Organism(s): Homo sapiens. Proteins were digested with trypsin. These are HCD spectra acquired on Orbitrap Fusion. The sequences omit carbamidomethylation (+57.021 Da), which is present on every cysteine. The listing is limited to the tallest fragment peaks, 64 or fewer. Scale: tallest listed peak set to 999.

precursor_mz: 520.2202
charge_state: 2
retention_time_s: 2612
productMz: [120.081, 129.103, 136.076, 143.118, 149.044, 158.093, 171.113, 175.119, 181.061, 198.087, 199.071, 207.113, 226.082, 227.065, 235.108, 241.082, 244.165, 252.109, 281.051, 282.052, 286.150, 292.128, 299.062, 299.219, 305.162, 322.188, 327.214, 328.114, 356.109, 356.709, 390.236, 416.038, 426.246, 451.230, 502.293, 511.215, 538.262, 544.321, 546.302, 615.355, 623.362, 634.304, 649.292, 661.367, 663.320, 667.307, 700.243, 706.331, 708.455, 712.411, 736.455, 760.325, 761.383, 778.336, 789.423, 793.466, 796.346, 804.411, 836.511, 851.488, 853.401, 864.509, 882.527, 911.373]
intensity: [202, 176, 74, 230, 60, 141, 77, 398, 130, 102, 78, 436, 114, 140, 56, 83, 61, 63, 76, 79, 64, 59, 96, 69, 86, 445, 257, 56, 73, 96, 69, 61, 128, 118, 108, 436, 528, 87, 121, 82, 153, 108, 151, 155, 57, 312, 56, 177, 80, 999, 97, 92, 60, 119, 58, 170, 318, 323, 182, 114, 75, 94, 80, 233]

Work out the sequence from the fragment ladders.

For the precursor at m/z 520.2202 in charge state 2+, the neutral mass is 1038.426 Da.

Reading from the C-terminal end, the y series starts at water plus a proton (19.018):
y1 175.119: +156.101 = R
y2 322.188: +147.069 = F
y3 451.230: +129.042 = E
y4 538.262: +87.032 = S
y5 667.307: +129.045 = E
y6 796.346: +129.039 = E
y7 911.373: +115.027 = D
Remainder from the last y ion to MH+: 128.06 = Q

QDEESEFR is the matched peptide, and its calculated mass is 1038.425 Da.

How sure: 0.99
Peaks accounted for: 538.262 y4, 322.188 y2, 511.215 precursor-18(2+), 175.119 y1, 796.346 y6, 667.307 y5, 911.373 y7, 120.081 F immonium, 649.292 y5-18, 158.093 y1-17, 227.065 b2-17, 778.336 y6-18, 451.230 y3, 226.082 b2-18, 305.162 y2-17, 356.109 b3-17, 700.243 b6-18
Another precursor seems to contribute: GIRPAGALGAR [z=2] - 171.113 b2, 327.214 b3, 544.321 y6, 615.355 y7, 623.362 b7, 712.411 y8, 793.466 b9, 864.509 b10